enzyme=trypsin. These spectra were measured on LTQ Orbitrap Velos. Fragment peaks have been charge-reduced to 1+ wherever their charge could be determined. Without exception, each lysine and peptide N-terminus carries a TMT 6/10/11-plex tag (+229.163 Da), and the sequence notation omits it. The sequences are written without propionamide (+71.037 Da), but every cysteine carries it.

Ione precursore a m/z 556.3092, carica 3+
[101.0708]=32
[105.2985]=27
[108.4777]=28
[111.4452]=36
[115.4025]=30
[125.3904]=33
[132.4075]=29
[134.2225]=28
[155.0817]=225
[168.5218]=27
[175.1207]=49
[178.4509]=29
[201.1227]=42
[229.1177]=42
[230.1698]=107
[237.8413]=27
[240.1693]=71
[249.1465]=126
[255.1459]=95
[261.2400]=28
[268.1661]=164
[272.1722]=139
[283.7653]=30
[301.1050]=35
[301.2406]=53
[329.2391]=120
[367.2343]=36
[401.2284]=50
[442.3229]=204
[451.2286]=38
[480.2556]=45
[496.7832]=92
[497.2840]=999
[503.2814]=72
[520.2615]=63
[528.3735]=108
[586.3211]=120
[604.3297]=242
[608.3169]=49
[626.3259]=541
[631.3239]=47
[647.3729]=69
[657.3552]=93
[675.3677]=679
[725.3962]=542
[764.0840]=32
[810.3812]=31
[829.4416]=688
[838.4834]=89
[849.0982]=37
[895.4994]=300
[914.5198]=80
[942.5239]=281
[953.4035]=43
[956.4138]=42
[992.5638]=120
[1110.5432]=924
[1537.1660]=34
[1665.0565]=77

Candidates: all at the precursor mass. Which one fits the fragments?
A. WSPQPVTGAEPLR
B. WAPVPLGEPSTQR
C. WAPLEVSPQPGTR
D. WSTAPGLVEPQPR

Option D. A count of matched b and y ions gives 3 for A, 2 for B, 2 for C and 15 for D.

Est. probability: 0.99
Peak identities: [(497.2840, "y4"), (829.4416, "b6"), (675.3677, "b4"), (725.3962, "y6"), (626.3259, "y5"), (895.4994, "y8"), (942.5239, "b7"), (604.3297, "b3"), (155.0817, "internal-PG"), (268.1661, "internal-PGL"), (272.1722, "y2"), (249.1465, "y4^2"), (586.3211, "b3-H2O"), (992.5638, "y9"), (230.1698, "tag ion"), (255.1459, "y2-NH3"), (657.3552, "b4-H2O"), (496.7832, "y9^2"), (838.4834, "y7"), (503.2814, "b2"), (647.3729, "a4"), (608.3169, "y5-H2O"), (175.1207, "y1"), (480.2556, "y4-NH3"), (201.1227, "internal-VE-CO"), (229.1177, "internal-VE"), (367.2343, "internal-PGLV"), (101.0708, "imm Q")]